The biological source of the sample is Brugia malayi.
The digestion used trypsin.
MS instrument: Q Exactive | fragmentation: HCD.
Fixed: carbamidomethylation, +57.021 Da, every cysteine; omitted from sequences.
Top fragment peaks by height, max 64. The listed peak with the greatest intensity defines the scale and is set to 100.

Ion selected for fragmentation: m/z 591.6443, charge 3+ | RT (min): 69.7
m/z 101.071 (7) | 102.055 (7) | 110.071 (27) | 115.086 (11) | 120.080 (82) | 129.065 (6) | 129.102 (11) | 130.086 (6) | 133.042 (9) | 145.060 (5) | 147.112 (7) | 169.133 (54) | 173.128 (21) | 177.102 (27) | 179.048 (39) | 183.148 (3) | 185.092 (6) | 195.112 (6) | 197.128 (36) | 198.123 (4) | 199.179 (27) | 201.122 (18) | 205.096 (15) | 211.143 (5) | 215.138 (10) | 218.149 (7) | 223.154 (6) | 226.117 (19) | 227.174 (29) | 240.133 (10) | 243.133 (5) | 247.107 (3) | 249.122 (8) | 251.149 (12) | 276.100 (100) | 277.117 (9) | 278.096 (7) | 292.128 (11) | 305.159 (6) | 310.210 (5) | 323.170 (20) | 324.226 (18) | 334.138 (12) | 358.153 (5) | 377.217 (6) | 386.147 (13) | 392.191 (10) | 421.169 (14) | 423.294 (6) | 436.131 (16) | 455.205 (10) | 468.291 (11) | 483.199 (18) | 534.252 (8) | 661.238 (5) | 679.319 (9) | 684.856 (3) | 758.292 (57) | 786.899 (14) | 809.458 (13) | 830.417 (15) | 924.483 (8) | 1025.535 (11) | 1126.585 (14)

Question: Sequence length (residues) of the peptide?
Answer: Residues: 17.

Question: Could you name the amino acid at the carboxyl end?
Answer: The residue is lysine (K).

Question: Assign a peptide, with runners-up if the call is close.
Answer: ISGFEITTDGANVHLAK, near certain, 99%

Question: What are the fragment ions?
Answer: 102.055 = imm. E, 110.071 = imm. H, 120.080 = imm. F, 129.102 = y1-H2O, 130.086 = y1-NH3, 147.112 = y1, 173.128 = a2, 201.122 = b2, 218.149 = y2, 240.133 = b3-H2O, 292.128 = internal-SGF, 334.138 = internal-GFE, 421.169 = internal-SGFE, 468.291 = y4, 534.252 = b5, 684.856 = y13²⁺, 786.899 = y15²⁺, 809.458 = y8, 830.417 = y16²⁺, 924.483 = y9, 1025.535 = y10, 1126.585 = y11

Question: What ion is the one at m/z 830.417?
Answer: At m/z 830.417 the ion is y16²⁺, which denotes the last 16 residues (SGFEITTDGANVHLAK), charge 2+.